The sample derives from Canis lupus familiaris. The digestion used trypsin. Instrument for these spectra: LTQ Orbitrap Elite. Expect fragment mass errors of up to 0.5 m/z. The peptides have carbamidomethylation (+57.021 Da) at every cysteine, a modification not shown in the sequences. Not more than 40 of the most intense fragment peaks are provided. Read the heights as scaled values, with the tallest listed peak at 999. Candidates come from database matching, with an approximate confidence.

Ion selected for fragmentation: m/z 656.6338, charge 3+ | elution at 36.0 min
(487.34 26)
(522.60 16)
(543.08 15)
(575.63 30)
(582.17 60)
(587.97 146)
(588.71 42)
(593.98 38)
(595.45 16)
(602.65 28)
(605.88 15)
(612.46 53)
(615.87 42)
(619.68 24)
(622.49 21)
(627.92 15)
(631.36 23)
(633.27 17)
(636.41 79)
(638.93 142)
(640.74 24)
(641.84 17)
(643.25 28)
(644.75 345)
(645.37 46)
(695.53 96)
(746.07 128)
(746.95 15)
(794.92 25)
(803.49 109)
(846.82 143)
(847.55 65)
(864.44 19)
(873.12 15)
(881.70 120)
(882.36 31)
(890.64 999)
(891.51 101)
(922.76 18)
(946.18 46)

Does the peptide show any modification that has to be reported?
No modification to report.

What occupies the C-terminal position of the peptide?
Residue: lysine (K).

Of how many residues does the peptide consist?
18 amino acid residues.

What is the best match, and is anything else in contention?
  STSSDTSEELNSQDSPRK (0.99)

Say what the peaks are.
487.34 y(4)
695.53 y(12)++
746.07 y(13)++
803.49 y(14)++
846.82 y(15)++
881.70 y(16)-H2O++
890.64 y(16)++

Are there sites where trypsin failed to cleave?
The peptide has 1, after R17.

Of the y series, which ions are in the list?
y4, y12, y13, y14, y15 and y16.